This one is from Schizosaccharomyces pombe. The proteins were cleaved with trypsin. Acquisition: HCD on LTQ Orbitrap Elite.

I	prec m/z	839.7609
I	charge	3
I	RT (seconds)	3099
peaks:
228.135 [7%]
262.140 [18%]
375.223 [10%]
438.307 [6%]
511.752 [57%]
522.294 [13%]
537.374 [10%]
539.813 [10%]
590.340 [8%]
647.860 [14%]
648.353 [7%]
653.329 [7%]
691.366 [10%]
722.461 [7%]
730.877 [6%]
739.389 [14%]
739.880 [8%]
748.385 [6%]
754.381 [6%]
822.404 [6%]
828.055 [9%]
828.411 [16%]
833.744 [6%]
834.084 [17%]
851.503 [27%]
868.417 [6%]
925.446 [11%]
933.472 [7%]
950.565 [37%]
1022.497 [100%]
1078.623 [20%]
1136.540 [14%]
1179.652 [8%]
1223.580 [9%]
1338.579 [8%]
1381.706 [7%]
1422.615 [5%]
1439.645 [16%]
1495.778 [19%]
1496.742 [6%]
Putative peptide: KPVLVNAEVQTDSNPGNTMFIDK (0.99)
Mods: none
Calculated monoisotopic mass: 2516.2581 Da
Intensity explained: 90%
Cleavages seen: 17 of 22
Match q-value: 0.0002
Protein: Nucleoporin nup124 (nup124, Q09904)
Position in protein: 293-315
Order taken from the database: K1-L4, N6-A7, D22-K23
Peak annotations:
mz,ion
262.140,y2
375.223,y3
522.294,y4
653.329,y5
754.381,y6
868.417,y7
925.446,y8
1022.497,y9
511.752,y9^2+
1136.540,y10
1223.580,y11
1338.579,y12
1439.645,y13
438.307,b4
537.374,b5
722.461,b7
851.503,b8
950.565,b9
1078.623,b10
539.813,b10^2+
1179.652,b11
590.340,b11^2+
647.860,b12^2+
1381.706,b13
691.366,b13^2+
1495.778,b14
748.385,b14^2+
1422.615,y13-NH3
739.389,b14-H2O^2+
739.880,b14-NH3^2+
833.744,prec-H2O^3+
834.084,prec-NH3^3+
228.135,internal VQ